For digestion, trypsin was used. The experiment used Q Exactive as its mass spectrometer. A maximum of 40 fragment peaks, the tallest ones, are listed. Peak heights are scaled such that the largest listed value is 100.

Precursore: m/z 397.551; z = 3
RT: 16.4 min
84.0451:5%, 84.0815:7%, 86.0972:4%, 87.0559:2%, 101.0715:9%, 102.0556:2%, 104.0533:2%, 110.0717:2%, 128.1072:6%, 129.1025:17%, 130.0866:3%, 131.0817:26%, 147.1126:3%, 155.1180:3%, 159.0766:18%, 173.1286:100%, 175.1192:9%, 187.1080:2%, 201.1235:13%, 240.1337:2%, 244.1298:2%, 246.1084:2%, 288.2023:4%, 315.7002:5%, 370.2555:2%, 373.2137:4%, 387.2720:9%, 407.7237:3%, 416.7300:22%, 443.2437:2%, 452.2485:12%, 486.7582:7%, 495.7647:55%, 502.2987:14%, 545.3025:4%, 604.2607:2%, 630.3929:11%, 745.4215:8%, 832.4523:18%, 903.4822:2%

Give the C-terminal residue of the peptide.
Arginine, symbol R.

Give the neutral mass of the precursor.
First m/z − 1.00728, then × 3: 1189.631 Da.

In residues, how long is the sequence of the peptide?
11 residues in total.

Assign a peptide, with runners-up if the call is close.
TVSASDKDVLR - 99%

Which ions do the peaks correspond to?
84.0815 [immonium K-NH3] | 86.0972 [immonium L/I] | 131.0817 [int. SA-CO] | 159.0766 [int. SA] | 173.1286 [a2] | 175.1192 [y1] | 187.1080 [int. VS] | 201.1235 [b2] | 244.1298 [int. DK] | 246.1084 [int. SAS] | 288.2023 [y2] | 315.7002 [y5(2+)] | 373.2137 [y6(2+)] | 387.2720 [y3] | 407.7237 [y7-H2O(2+)] | 416.7300 [y7(2+)] | 443.2437 [y8-H2O(2+)] | 452.2485 [y8(2+)] | 486.7582 [y9-H2O(2+)] | 495.7647 [y9(2+)] | 502.2987 [y4] | 545.3025 [y10(2+)] | 630.3929 [y5] | 745.4215 [y6] | 832.4523 [y7] | 903.4822 [y8]

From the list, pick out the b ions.
b2.

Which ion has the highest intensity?
The peak at m/z 173.1286 belongs to a2, i.e. the first 2 residues (TV), charge 1+, minus CO.

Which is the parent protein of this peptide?
ATP-dependent Clp protease ATP-binding subunit ClpA (clpA, A0A6L9JI04), residues 439 to 449.